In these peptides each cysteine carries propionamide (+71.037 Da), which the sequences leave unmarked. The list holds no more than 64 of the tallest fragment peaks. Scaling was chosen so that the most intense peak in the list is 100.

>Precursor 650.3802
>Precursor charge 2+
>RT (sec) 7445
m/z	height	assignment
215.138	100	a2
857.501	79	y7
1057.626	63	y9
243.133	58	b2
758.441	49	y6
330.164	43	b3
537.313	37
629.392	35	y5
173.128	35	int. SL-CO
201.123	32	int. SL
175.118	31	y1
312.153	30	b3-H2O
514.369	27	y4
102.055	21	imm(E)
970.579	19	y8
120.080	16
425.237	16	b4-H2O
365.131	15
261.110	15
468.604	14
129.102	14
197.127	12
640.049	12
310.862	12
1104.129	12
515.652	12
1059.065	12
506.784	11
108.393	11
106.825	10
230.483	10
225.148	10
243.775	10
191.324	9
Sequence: LESLVEDLILR (confidence 99%)
Error: +1.0 ppm; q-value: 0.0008; Observed mass: 1298.746 Da

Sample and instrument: Proteolysis was carried out with trypsin. Spectra from Q Exactive.